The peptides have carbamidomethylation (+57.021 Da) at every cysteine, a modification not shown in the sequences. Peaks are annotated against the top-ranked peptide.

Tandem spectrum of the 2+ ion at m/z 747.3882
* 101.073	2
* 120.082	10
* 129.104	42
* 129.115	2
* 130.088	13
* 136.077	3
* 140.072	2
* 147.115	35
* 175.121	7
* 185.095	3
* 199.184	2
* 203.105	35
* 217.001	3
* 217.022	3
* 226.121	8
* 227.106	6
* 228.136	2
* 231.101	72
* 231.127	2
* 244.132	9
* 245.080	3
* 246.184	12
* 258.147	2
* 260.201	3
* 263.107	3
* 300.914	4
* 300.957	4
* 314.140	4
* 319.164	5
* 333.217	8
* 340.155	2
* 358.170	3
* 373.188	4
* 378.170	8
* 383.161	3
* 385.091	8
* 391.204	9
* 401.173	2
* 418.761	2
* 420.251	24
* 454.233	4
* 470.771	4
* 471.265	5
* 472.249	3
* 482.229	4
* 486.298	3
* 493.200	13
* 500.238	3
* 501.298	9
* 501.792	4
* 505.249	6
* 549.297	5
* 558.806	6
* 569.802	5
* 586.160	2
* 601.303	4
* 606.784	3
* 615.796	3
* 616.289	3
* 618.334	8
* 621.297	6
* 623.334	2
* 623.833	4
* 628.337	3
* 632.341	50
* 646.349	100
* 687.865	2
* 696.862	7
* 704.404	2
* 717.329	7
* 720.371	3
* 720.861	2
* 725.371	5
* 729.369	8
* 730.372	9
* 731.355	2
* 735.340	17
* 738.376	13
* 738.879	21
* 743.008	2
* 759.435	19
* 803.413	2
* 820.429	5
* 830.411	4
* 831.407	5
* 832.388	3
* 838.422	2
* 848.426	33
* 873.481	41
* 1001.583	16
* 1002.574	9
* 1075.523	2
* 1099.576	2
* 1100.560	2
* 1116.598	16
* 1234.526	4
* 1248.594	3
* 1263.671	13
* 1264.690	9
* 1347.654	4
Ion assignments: 147.115 -> y1 +K, 246.184 -> y2 +V, 333.217 -> y3 +S, 420.251 -> y4 +S, 549.297 -> y5 +E, 646.349 -> y6 +P, 759.435 -> y7 +I, 873.481 -> y8 +N, 1001.583 -> y9 +K, 1116.598 -> y10 +D, 558.806 -> y10++, 1263.671 -> y11 +F, 632.341 -> y11++, 696.862 -> y12++ +E, 231.101 -> b2 +TE, 378.170 -> b3 +F, 493.200 -> b4 +D, 621.297 -> b5 +K, 735.340 -> b6 +N, 848.426 -> b7 +I, 1248.594 -> b11, 1347.654 -> b12 +V, 129.104 -> y1-H2O, 130.088 -> y1-NH3, 628.337 -> y6-H2O, 1099.576 -> y10-NH3, 623.334 -> y11-H2O++, 623.833 -> y11-NH3++, 717.329 -> b6-H2O, 830.411 -> b7-H2O, 831.407 -> b7-NH3, 615.796 -> b11-H2O++, 616.289 -> b11-NH3++, 203.105 -> a2, 820.429 -> a7, 738.376 -> prec-H2O++, 738.879 -> prec-NH3++, 227.106 -> internal PE, 228.136 -> internal NI, 244.132 -> internal DK, 263.107 -> internal FD, 314.140 -> internal PES, 391.204 -> internal FDK, 401.173 -> internal PESS, 454.233 -> internal NIPE, 471.265 -> internal DKNI, 500.238 -> internal PESSV, 505.249 -> internal FDKN, 120.082 -> immonium F
Peptide call: TEFDKNIPESSVK - 99%
PTMs: none | Molecular formula: C65H104N16O24 | Calculated monoisotopic mass: 1492.7409 Da | Precursor mass error: +14.0 ppm | Share of listed intensity explained: 78% | Backbone bonds with an ion: 12 of 12 | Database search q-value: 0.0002 | Precursor neutral mass: 1492.762 Da | Order not shown by the fragments: none

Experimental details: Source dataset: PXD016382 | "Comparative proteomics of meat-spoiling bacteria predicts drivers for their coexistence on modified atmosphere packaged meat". The sample: material: bacterial cells; medium: meat simulation medium; time: exponential growth phase. The protease used was trypsin. Precursors were fragmented using HCD; instrument: Q Exactive HF-X.